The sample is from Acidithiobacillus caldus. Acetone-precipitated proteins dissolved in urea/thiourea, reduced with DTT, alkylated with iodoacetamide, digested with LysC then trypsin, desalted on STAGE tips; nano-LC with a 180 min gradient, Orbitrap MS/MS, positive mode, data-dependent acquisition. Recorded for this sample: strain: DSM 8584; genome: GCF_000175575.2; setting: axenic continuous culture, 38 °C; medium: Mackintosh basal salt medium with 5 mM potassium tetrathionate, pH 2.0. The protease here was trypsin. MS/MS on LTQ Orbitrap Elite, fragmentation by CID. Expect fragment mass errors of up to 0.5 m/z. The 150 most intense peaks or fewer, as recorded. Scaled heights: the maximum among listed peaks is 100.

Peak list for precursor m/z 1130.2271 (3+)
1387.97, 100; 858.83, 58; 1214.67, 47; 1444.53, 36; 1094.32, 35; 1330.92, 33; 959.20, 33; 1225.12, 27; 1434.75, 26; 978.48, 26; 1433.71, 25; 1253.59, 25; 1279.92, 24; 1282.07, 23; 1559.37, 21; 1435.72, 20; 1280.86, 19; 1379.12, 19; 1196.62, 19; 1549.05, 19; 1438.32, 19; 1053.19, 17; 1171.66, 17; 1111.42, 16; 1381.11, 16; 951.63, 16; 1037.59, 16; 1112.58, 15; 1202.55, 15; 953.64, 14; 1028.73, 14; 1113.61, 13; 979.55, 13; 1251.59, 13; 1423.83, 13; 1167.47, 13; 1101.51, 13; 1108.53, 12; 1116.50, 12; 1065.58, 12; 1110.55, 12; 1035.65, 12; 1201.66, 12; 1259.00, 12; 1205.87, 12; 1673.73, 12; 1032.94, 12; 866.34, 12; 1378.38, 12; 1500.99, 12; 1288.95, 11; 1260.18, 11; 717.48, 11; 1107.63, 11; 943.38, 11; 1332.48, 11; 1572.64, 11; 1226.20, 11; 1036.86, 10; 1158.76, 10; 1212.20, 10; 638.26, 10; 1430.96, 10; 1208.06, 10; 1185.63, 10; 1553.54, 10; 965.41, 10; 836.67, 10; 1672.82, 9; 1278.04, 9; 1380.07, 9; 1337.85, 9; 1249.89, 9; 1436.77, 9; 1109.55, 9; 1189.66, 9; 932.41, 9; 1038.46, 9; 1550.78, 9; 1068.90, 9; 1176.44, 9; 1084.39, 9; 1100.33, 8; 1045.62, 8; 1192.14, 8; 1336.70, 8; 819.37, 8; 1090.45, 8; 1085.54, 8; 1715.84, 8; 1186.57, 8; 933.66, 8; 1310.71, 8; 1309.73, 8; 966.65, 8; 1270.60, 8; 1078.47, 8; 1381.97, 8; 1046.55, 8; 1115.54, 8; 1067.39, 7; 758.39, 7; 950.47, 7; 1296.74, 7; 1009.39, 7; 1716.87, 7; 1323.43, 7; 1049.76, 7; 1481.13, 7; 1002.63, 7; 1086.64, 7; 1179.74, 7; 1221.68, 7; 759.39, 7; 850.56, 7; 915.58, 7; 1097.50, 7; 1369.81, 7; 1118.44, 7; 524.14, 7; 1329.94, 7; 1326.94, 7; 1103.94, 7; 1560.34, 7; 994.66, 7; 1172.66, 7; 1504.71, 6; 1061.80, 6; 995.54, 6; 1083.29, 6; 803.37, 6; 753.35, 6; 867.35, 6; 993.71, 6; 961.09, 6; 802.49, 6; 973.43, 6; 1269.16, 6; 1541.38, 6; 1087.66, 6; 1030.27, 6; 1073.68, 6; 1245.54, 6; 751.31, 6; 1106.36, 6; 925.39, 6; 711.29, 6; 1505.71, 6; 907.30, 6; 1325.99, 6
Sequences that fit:
1. TTGELLNTMGLAIQ(+0.98)MHATAPDLASMQFGSQPR	70%
2. something else	30%
Matched peaks: 819.37 y7; 950.47 y8; 1108.53 y10; 1221.68 y11; 1336.70 y12; 1433.71 y13; 1504.71 y14; 1094.32 y20²⁺; 1214.67 y23²⁺; 1330.92 y25²⁺; 1387.97 y26²⁺; 1444.53 y27²⁺; 1500.99 y28²⁺; 1202.55 b12; 978.48 b19²⁺; 1559.37 b30²⁺; 932.41 y8-H2O; 711.29 b7-H2O; 943.38 b9-H2O or b18²⁺; 1037.59 y9 or y19²⁺; 1109.55 y10 13C; 1434.75 y13 13C; 1505.71 y14 13C